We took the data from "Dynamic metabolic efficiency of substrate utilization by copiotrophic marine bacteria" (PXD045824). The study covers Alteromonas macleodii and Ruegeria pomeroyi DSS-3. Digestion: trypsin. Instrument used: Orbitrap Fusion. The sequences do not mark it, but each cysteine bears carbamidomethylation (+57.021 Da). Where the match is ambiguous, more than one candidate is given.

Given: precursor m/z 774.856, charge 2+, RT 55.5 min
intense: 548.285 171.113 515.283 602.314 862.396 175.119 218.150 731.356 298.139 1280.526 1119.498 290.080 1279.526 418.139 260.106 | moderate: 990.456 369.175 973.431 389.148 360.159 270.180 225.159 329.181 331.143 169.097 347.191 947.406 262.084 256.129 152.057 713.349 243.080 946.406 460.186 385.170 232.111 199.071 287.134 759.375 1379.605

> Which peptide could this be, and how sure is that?
VAVCEQMESPAEAK (confident)

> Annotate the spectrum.
169.10: internal PA, 171.11: b(2), 218.15: y(2), 232.11: internal VC-CO, 256.13: internal SPA, 260.11: internal VC, 262.08: internal CE-CO, 270.18: b(3), 290.08: internal CE, 298.14: internal PAE, 329.18: y(3)-H2O, 331.14: internal AVC, 347.19: y(3), 369.18: internal PAEA, 385.17: internal ESPA, 389.15: internal VCE, 418.14: internal CEQ, 460.19: internal AVCE, 515.28: y(5), 602.31: y(6), 713.35: y(7)-H2O, 731.36: y(7), 862.40: y(8), 973.43: y(9)-NH3, 990.46: y(9), 1119.50: y(10), 1279.53: y(11), 1280.53: y(11) M+1

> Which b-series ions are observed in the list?
b2 and b3.

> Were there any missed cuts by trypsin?
It has none.

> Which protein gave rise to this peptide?
DNA mismatch repair protein MutS (mutS, Q5LWH0, Ruegeria pomeroyi), residues 84 to 97.

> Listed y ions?
y2, y3, y5, y6, y7, y8, y9, y10 and y11.